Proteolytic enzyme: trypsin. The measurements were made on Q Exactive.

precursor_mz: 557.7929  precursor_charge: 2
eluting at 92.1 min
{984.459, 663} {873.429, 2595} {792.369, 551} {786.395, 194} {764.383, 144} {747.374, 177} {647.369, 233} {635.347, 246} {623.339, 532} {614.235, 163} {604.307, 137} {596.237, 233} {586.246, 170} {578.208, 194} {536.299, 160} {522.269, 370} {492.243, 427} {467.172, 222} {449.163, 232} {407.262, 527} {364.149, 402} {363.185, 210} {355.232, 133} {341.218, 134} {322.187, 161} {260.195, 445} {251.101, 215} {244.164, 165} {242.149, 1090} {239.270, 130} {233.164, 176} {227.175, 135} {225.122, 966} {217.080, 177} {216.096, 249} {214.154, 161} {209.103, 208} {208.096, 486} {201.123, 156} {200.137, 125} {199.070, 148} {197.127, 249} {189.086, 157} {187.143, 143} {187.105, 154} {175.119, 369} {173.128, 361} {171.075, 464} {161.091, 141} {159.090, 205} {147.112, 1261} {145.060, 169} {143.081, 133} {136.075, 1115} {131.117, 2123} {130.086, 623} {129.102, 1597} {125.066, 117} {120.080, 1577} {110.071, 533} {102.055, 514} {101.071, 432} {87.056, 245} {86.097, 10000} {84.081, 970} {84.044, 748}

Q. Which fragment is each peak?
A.
y1 +K 147.11
y2 +I 260.20
y3 +F 407.26
y4 +E 536.30
y5 +S 623.34
y6 +Y 786.40
y7 +S 873.43
b2 +LQ 242.15
b4 +SY 492.24
y1-H2O 129.10
y1-NH3 130.09
y8-NH3 984.46
b2-NH3 225.12
a2 214.15
int. SE-CO 189.09
int. SE-H2O 199.07
int. QS 216.10
int. SE 217.08
int. SY 251.10
int. SEF 364.15
int. SYSE 467.17
E-H2O immonium 84.04
K-NH3 immonium 84.08
L/I immonium 86.10
Q immonium 101.07
E immonium 102.06
F immonium 120.08
Y immonium 136.08

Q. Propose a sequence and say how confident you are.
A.
  LQSYSEFIK | 99%